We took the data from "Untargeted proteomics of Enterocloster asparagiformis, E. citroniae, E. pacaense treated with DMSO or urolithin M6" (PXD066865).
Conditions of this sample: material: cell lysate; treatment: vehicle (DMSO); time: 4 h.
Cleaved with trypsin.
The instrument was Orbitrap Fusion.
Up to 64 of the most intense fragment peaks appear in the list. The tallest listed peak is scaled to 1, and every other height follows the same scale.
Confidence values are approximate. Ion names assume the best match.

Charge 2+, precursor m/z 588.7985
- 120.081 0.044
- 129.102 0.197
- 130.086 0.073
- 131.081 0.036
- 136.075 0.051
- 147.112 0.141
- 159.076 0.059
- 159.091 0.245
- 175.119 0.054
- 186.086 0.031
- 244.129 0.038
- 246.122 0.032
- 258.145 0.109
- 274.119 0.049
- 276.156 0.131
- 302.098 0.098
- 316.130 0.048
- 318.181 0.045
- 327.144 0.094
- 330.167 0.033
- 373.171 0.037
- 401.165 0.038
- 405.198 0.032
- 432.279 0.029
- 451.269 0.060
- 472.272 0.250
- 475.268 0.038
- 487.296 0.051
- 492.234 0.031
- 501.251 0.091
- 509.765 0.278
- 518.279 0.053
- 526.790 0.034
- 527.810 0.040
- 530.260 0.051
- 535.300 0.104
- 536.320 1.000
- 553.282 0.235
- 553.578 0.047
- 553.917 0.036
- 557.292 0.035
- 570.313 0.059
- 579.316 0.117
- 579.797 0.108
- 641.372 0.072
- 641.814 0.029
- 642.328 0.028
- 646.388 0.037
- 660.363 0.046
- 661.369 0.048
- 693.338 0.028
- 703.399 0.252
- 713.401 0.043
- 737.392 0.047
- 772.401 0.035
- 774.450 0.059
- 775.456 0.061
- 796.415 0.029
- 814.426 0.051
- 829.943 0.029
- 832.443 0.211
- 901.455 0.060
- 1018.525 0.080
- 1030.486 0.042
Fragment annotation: y1-H2O (129.102) | y1-NH3 (130.086) | a2 (131.081) | y1 (147.112) | b2 (159.076) | imm(W) (159.091) | int. SW-CO (246.122) | y2-H2O (258.145) | int. SW (274.119) | y2 (276.156) | int. WE (316.130) | b3-H2O (327.144) | b6 2+ (330.167) | y3 (405.198) | y4-NH3 (501.251) | y8 2+ (509.765) | y4 (518.279) | y9 2+ (553.282) | precursor-H2O 2+ (579.797) | y5 (646.388) | y6 (703.399) | b7 (772.401) | y7-H2O (814.426) | y7 (832.443) | b8 (901.455) | y8 (1018.525) | b9 (1030.486)
Likeliest peptide: ASWEGKLEEK (very strong)
Mods: none
Monoisotopic mass: 1175.5823 Da
Matched intensity: 49%
Source protein: 4Fe-4S binding domain protein (CLOSTASPAR_04943, C0D6P5)
Position in protein: 22-31
Precursor neutral mass: 1175.582 Da